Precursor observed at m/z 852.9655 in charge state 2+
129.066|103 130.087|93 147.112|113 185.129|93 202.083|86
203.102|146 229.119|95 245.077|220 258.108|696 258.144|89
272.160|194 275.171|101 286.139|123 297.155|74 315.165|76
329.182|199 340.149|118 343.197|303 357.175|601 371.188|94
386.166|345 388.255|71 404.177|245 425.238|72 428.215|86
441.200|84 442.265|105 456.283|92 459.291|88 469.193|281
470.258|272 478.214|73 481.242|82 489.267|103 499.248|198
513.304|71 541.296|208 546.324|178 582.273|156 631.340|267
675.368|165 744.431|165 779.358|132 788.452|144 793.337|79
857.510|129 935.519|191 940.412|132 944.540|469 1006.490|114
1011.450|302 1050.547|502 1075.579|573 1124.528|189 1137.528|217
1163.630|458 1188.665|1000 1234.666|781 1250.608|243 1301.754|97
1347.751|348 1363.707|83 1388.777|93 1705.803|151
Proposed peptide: TTNSILMSLINQLEK
Reliability: 99%
Molecular formula: C73H129N19O25S; Bond coverage: 10 of 14; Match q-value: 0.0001; Observed mass: 1703.916 Da; Order not fixed by the main ion series: N11-E14
Annotation:
* 130.09 = y1-NH3
* 147.11 = y1
* 203.10 = b2
* 258.14 = y2-H2O
* 297.16 = int(NSI-H2O)
* 315.17 = int(NSI)
* 386.17 = b4-H2O
* 404.18 = b4
* 499.25 = b5-H2O
* 631.34 = y5
* 744.43 = y6
* 857.51 = y7
* 944.54 = y8
* 1075.58 = y9
* 1188.67 = y10
* 1301.75 = y11
* 1388.78 = y12
Probable co-eluting peptide: AGEVIALDFIESAIQK, 2+, precursor 852.46. Ions: b2 129.07, b3 258.11, y2 275.17, b4 357.18, y3 388.26, y4 459.29, b5 470.26, b6 541.30, y5 546.32, y6 675.37, y7 788.45, y8 935.52, y9 1050.55, y10 1163.63, y11 1234.67, y12 1347.75

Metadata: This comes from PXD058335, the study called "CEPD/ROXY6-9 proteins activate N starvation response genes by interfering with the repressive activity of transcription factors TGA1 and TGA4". The sample was sourced from Arabidopsis thaliana. The sample was digested using trypsin. The experiment used Q Exactive HF as its mass spectrometer. Peaks come from MaxQuant's processed lists, in which most multiply charged fragments are given as 1+.